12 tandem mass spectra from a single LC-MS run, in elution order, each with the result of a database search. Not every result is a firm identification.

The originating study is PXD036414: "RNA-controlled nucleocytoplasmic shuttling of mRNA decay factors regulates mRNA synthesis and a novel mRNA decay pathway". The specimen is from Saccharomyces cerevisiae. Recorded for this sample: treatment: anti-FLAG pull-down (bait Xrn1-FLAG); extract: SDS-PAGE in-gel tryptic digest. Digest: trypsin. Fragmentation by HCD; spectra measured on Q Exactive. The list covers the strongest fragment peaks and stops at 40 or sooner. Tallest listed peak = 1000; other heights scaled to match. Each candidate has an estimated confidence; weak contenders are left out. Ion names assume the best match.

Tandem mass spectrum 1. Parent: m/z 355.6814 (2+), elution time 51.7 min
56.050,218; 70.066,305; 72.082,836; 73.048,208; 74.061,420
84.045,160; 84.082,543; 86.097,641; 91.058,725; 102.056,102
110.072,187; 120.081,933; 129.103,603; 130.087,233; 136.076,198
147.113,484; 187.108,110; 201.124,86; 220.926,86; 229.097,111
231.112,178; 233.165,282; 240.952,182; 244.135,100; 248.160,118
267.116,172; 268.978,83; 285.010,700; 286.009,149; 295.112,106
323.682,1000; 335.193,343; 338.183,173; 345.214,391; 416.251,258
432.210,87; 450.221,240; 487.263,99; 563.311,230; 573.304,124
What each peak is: nothing assigned
Top candidate: no peptide assigned

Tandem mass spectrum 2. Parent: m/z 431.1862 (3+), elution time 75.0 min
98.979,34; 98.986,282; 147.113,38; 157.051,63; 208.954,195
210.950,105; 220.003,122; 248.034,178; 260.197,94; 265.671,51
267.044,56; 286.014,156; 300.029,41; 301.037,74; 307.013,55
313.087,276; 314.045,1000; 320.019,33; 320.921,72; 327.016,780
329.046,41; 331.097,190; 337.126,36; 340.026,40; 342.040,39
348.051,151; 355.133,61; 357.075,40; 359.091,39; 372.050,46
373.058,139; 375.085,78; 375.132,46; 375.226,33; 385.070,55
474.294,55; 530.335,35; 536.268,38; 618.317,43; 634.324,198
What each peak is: nothing assigned
Top candidate: no peptide assigned

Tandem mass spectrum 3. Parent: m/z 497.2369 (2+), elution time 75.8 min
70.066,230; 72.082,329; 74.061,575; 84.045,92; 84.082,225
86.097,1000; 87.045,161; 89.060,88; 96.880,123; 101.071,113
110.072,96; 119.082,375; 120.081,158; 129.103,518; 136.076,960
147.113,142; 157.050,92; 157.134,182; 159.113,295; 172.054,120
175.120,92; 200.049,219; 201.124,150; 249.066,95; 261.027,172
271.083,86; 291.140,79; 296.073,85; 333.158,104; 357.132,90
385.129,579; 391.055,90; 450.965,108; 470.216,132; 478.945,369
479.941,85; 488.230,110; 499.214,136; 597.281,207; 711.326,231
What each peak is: nothing assigned
Top candidate: no reliable match

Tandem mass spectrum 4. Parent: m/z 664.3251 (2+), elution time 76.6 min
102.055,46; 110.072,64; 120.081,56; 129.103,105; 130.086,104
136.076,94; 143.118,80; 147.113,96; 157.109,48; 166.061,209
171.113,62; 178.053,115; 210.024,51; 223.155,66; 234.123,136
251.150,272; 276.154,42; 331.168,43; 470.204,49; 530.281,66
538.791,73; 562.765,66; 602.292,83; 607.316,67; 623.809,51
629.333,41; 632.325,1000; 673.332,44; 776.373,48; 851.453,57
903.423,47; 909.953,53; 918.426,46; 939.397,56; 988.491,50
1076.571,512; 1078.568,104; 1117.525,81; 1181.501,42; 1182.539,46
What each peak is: nothing assigned
Top candidate: no peptide assigned

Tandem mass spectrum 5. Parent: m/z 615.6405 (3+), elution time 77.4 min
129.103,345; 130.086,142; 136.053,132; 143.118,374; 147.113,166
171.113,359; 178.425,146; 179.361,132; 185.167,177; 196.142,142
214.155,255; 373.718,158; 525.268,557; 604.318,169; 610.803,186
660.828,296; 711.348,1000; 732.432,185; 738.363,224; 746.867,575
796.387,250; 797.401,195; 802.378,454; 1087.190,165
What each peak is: nothing assigned
Top candidate: no peptide assigned

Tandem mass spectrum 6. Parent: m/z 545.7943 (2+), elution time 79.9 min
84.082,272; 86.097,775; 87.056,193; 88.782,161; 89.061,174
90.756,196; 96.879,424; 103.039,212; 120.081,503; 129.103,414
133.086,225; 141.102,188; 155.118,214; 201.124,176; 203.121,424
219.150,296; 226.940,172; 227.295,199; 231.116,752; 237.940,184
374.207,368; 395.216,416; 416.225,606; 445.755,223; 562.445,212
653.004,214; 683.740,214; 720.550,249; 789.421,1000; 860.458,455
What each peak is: [(416.225, "y4"), (789.421, "y7 +PYL"), (395.216, "y7^2"), (860.458, "y8 +A"), (231.116, "b2 +VM"), (203.121, "a2"), (374.207, "PYL internal"), (86.097, "imm. L/I")]
Top candidate: VMAPYLPGSR (low)

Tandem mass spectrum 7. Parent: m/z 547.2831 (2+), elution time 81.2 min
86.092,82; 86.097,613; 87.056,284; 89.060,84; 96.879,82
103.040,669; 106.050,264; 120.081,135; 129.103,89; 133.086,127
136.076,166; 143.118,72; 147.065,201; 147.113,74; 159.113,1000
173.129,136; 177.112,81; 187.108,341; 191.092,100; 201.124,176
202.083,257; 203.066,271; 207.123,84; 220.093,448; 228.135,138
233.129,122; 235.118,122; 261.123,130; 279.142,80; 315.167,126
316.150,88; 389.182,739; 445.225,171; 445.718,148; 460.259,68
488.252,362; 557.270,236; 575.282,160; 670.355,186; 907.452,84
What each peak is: [(147.113, "y1 +K"), (907.452, "y8"), (187.108, "b2 +SV"), (316.150, "b3 +E"), (445.718, "b8^2"), (129.103, "y1-18"), (445.225, "y8-18^2"), (159.113, "a2")]
Top candidate: SVEKVEM[+15.9949]AGK (very low)

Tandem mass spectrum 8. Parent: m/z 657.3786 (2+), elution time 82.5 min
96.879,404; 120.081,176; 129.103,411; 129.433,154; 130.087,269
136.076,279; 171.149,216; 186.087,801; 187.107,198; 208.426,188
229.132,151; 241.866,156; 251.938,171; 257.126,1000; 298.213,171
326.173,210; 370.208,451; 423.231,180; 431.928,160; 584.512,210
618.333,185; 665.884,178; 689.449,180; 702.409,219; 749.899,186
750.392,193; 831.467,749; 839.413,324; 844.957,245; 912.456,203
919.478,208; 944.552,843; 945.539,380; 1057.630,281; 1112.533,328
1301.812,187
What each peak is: [(831.467, "y8"), (944.552, "y9 +I"), (1057.630, "y10 +I"), (186.087, "b2 +NA"), (257.126, "b3 +A"), (370.208, "b4 +I"), (129.103, "y1-18"), (130.087, "y1-17"), (229.132, "a3"), (298.213, "AII internal")]
Top candidate: NAAIIGVENATLK (high)
Precursor mass error: +5.8 ppm

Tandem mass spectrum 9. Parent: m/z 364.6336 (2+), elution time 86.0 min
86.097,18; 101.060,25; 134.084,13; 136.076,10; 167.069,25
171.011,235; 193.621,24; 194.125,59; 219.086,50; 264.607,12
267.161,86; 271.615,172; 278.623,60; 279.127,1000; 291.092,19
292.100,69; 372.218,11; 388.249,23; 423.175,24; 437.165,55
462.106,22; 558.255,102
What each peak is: nothing assigned
Top candidate: no reliable match

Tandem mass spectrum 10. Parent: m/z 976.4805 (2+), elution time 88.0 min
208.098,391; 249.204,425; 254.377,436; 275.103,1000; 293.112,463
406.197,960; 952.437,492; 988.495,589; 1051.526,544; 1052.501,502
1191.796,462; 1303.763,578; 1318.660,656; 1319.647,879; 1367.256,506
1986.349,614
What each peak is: [(952.437, "y9"), (1318.660, "y13"), (293.112, "b2 +[+42.0106]-SY"), (406.197, "b3 +L"), (275.103, "b2-18")]
Top candidate: [+42.0106]-SYLNNPAVVM[+15.9949]DNGTGLTK (high)
Precursor mass error: +5.5 ppm

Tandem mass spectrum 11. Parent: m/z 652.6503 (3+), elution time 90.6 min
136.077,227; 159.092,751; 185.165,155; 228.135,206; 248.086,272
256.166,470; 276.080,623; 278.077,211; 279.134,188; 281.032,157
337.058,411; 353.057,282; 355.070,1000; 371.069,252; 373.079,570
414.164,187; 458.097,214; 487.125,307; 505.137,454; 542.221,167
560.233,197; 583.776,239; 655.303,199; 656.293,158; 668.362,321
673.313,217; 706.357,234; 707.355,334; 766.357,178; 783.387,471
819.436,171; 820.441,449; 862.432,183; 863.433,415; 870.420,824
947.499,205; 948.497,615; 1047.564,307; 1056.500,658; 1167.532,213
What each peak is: [(668.362, "y6"), (783.387, "y7 +D"), (870.420, "y8 +S"), (1056.500, "y9 +W"), (560.233, "b5"), (673.313, "b6 +I"), (766.357, "y7-17"), (1167.532, "y10-17"), (583.776, "y10-18^2"), (414.164, "b4-18"), (542.221, "b5-18"), (655.303, "b6-18"), (656.293, "b6-17"), (136.077, "imm. Y"), (159.092, "imm. W")]
Top candidate: ESNTQIVQWSDGTYSLK (high)
Precursor mass error: +0.9 ppm

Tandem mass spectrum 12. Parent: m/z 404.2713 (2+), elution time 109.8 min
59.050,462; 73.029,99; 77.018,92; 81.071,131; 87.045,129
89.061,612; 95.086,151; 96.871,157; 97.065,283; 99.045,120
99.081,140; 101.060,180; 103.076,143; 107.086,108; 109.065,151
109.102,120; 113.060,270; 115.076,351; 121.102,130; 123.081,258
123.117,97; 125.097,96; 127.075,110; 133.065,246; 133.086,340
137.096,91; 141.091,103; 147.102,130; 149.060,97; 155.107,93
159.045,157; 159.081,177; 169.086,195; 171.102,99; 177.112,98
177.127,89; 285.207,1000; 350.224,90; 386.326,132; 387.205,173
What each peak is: nothing assigned
Top candidate: unassigned